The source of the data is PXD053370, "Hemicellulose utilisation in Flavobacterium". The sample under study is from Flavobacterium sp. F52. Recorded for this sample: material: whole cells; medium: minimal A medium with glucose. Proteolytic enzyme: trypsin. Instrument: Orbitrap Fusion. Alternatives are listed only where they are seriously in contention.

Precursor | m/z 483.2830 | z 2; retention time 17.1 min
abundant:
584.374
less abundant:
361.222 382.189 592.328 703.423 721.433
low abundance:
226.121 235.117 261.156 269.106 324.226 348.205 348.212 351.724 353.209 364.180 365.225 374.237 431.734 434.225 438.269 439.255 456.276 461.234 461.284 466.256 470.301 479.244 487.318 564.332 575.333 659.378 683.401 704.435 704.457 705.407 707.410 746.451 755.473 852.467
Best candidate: LMHPIINK
Certainty: very high
PTMs: none
Error: -1.4 ppm
Cleavages seen: 6 of 7
Observed mass: 964.551 Da
Residues the ladder does not order: N7-K8
Assignments: 584.374: y5 | 382.189: b3 | 721.433: y6 | 592.328: b5 | 361.222: y6++ | 364.180: b3-H2O | 374.237: y3 | 479.244: b4 | 461.284: HPII internal | 705.407: b6 | 235.117: HP internal | 487.318: y4 | 564.332: a5 | 438.269: PIIN internal | 324.226: PII internal | 353.209: b6++ | 261.156: y2 | 269.106: MH internal | 461.234: b4-H2O | 852.467: y7 | 470.301: y4-NH3